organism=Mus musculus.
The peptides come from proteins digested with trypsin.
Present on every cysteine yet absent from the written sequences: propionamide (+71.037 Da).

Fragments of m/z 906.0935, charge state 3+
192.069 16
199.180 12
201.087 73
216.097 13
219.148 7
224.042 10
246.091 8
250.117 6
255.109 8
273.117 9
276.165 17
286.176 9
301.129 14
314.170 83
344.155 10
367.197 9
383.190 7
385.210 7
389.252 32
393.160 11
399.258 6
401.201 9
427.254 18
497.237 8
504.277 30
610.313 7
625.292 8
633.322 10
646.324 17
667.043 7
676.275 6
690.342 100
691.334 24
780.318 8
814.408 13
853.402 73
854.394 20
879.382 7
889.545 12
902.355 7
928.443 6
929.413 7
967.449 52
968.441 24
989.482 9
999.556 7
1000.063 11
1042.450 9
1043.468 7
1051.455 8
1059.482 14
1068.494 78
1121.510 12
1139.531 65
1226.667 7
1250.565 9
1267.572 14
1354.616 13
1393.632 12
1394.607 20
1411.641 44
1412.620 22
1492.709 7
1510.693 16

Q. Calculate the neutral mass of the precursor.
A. 2715.259 Da, found by subtracting 1.00728 from the m/z and multiplying the difference by 3.

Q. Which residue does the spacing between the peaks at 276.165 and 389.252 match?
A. For a gap of 113.087, the match is leucine or isoleucine (L/I), with residue mass 113.084.

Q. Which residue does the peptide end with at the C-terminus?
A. R (arginine).

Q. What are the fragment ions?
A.
201.087,b_2
216.097,internal-SQ
246.091,internal-NM
255.109,internal-GSQ-H2O
273.117,internal-GSQ
276.165,y_2
286.176,a_3
301.129,internal-NW
314.170,b_3
344.155,internal-GSQA
389.252,y_3
393.160,internal-NMF
399.258,a_4
427.254,b_4
504.277,y_4
610.313,b_6-H2O
625.292,y_11-H2O^2
633.322,y_5
690.342,y_6
814.408,b_7
853.402,y_7
928.443,b_8
967.449,y_8
1051.455,y_9-NH3
1059.482,b_9
1068.494,y_9
1121.510,y_10-H2O
1139.531,y_10
1250.565,y_11-NH3
1354.616,y_12
1393.632,y_13-H2O
1394.607,y_13-NH3
1411.641,y_13
1492.709,y_14-H2O
1510.693,y_14

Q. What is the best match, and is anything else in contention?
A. AEILSNWNMFVGSQATNYGEDLTR - 99%

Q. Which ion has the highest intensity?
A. The peak at m/z 690.342 is the ion y_6, which here means the last 6 residues (GEDLTR), charge 1+.

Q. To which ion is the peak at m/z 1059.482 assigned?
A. The ion b_9 gives the peak at m/z 1059.482; it corresponds to the first 9 residues (AEILSNWNM), charge 1+.

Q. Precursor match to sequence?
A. The m/z should be 906.0939 in theory, so the error is -0.4 ppm.

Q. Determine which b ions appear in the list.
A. b2, b3, b4, b7, b8 and b9.